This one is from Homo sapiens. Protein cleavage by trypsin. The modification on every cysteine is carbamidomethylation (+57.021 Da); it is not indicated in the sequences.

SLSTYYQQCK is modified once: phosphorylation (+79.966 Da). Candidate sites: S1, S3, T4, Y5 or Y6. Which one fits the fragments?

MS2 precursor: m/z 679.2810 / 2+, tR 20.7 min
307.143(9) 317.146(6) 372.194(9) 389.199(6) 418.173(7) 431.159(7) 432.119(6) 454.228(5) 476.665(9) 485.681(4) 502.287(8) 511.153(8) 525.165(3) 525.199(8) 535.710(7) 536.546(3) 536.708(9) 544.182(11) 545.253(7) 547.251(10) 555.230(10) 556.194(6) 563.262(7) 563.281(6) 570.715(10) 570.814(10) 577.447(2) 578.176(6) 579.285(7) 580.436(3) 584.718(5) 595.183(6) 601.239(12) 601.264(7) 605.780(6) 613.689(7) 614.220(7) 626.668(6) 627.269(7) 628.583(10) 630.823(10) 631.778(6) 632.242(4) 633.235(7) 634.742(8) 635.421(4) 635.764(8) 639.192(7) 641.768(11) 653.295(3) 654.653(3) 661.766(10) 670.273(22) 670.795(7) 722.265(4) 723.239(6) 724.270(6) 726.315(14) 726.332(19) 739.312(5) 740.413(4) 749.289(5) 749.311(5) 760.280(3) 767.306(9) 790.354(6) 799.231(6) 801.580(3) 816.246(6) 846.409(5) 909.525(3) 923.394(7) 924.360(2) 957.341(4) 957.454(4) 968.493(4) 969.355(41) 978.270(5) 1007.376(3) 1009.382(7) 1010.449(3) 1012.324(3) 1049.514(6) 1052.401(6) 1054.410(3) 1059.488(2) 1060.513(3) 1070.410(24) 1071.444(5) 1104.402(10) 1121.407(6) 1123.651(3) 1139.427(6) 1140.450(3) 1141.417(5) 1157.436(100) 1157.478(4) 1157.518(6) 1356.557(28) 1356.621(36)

The site of modification is Y5; the peptide is SLSTY(+79.97)YQQCK. When tested against b4 at 389.199 and y6 at 969.355, the placement at Y5 holds and the placement at T4 does not. On the basis of b5 at 632.242 and y5 at 726.332, the site that fits is Y5, not Y6. Judged by y7^2 at 535.710, y6 at 969.355 and y7 at 1070.410, the fit is to Y5 and not to S3.

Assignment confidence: 0.99
Labelled peaks:
y2 +CK: 307.143
y4 +QQ: 563.262
y5 +Y: 726.332
y6 +Y(+79.97): 969.355
y7 +T: 1070.410
y7^2: 535.710
y8 +S: 1157.436
y9^2 +L: 635.764
b4: 389.199
b5 +Y(+79.97): 632.242
y3-NH3: 418.173
y4-H2O: 545.253
y6-NH3^2: 476.665
y7-H2O: 1052.401
y8-H2O: 1139.427
y8-NH3^2: 570.715
b5-H2O: 614.220
parent-H2O^2: 670.273
internal-STY(+79.97): 432.119
internal-STY(+79.97)Y: 595.183